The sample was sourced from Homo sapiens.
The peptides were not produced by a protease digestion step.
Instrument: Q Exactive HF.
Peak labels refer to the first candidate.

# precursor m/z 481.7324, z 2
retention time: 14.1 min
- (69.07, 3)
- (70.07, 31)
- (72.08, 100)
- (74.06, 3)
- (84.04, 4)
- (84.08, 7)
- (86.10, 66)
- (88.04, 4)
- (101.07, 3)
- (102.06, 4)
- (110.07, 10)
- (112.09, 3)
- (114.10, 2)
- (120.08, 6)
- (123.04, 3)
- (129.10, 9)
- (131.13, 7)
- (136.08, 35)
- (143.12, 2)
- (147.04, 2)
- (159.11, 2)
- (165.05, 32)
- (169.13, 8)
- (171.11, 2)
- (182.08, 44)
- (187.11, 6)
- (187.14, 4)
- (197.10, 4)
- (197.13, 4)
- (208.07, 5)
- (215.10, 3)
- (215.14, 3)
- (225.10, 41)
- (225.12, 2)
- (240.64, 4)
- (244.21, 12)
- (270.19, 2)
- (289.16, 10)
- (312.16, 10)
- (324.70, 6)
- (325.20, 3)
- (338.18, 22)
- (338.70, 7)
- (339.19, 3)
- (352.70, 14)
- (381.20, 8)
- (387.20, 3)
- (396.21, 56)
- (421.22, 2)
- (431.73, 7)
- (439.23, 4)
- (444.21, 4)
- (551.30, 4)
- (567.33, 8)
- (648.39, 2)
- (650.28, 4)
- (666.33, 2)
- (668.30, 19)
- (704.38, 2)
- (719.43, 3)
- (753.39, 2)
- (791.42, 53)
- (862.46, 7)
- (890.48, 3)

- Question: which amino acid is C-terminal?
  Tyrosine [Y].

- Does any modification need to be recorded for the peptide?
  None to report.

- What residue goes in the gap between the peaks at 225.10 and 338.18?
  Observed 113.08, residue mass 113.08, matched to leucine or isoleucine (L/I).

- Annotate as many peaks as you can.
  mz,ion
182.08,y(1)
225.10,b(2)
338.18,b(3)
439.23,b(4)
668.30,b(7)
421.22,b(4)-18
650.28,b(7)-18
197.10,a(2)
74.06,immonium T
86.10,immonium L/I
88.04,immonium D
110.07,immonium H
136.08,immonium Y

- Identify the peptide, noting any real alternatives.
  - SHITGGDIY | 99%

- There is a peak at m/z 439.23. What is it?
  m/z: 439.23 | Ion: b(4) | Description: the first 4 residues (SHIT), charge 1+